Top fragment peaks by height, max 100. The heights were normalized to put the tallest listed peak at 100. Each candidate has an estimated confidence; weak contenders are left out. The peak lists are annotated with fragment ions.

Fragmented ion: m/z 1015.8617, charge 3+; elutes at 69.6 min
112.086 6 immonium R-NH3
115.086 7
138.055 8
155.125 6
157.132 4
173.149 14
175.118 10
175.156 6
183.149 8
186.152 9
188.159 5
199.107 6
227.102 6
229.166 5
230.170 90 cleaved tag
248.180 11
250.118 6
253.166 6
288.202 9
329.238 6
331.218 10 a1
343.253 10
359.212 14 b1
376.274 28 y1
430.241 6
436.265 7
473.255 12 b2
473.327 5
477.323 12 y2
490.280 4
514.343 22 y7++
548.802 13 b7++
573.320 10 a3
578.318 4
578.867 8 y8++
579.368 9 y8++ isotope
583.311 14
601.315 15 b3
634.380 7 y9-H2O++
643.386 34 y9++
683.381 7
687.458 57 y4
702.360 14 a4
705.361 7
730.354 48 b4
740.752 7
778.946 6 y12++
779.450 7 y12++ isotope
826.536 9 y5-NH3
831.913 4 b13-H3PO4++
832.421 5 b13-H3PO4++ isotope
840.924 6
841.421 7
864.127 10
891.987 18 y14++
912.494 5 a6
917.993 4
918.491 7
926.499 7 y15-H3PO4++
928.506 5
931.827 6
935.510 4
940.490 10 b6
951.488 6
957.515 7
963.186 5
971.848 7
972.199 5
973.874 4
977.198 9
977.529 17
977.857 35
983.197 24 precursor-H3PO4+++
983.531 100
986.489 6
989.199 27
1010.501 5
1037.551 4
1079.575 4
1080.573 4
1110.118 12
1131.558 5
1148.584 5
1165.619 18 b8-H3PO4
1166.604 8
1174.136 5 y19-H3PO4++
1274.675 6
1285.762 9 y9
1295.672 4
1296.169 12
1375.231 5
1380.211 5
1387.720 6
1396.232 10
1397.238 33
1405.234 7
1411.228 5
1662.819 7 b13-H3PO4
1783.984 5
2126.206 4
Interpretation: [+229.1629]-ENQEPLRS[+79.9663]PEVGDEEALRPLTK[+229.1629] (0.99)
PTMs: a TMT 6/10/11-plex tag on the N-terminus, phosphorylation on S8 and a TMT 6/10/11-plex tag on K22
Elemental formula: C122[13C]8H216N33[15N]2O46P
Calculated monoisotopic mass: 3044.5585 Da
Precursor mass error: +1.6 ppm
Bonds covered: 14 of 21
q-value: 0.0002
From protein: Nestin (NES, P48681)
Protein's organism: Homo sapiens
Measured neutral mass: 3044.563 Da
Order taken from the database: P5-L6, P9-E10, V11-D13, A16-R18, P19-L20

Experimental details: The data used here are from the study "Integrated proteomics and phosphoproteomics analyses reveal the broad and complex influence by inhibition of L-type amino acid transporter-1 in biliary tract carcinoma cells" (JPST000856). The sample is from Homo sapiens. The sample: strain: HuCCT1; material: biliary tract cancer cells; extract: IMAC phosphopeptide enrichment. The proteins were cleaved with trypsin. MS used: Q Exactive.